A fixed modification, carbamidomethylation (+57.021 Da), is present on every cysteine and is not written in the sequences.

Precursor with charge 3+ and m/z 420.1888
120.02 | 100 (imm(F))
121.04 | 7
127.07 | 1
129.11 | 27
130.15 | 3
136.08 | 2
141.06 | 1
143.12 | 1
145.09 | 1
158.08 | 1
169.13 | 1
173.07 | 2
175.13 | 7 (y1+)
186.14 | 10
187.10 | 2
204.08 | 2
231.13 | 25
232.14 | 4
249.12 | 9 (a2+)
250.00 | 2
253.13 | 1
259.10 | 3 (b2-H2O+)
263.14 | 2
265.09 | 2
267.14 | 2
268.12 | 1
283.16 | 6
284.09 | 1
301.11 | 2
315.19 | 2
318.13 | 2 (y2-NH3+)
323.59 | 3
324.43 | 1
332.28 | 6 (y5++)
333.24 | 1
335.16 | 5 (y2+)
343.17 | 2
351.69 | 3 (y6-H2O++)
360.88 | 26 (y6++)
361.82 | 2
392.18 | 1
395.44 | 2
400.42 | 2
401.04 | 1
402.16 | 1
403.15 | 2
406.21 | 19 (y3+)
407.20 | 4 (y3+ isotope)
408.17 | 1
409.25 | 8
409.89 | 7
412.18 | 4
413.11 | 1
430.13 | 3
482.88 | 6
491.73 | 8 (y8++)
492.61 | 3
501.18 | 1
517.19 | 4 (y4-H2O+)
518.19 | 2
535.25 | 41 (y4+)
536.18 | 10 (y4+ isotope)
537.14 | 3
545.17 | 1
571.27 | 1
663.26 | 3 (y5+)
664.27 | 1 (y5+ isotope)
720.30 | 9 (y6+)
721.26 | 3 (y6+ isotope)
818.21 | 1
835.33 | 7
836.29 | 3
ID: EFFN[Deamidated]GKEACR
Match probability: 99%
Also possible: n/a
Modifications: deamidation on N4
Calculated mass: 1257.5448 Da
Precursor error: -0.2 ppm
Observed mass: 1257.545 Da
Order not shown by the fragments: E1-F2, F3-N4

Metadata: Taxonomy: Plasmodium berghei anka. The sample: strain: ANKA. The fragment scans are low resolution (about ±0.5 m/z).